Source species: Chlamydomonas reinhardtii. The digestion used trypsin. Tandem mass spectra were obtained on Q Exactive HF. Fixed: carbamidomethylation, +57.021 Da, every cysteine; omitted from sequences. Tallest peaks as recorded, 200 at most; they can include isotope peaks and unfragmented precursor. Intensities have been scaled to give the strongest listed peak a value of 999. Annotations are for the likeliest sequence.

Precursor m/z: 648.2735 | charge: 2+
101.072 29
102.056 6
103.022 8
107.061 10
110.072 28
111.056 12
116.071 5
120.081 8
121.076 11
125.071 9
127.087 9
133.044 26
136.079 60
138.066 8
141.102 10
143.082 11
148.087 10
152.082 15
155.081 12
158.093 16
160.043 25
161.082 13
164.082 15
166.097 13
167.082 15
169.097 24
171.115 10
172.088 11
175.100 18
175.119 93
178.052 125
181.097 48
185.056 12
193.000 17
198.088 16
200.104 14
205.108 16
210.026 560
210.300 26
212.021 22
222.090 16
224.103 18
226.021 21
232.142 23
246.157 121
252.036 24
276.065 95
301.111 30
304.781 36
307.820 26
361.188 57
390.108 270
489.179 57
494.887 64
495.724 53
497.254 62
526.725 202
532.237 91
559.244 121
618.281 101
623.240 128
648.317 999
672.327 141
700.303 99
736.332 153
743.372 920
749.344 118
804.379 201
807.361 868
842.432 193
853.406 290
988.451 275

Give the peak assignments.
102.06: immonium E, 133.04: a1, 158.09: y1-NH3, 175.12: y1, 232.14: y2, 276.07: b2, 361.19: y3, 390.11: b3, 489.18: b4, 559.24: y10-H2O 2+, 623.24: y5, 736.33: y6, 743.37: y7-CH4SO, 807.36: y7

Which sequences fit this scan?
1. CDNVAIM(+15.99)DEGR (prob. 0.99)

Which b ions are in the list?
b2, b3 and b4.

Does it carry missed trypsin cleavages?
No missed cleavages.

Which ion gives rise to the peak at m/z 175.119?
That peak, m/z 175.119, is y1: the last residue (R), charge 1+.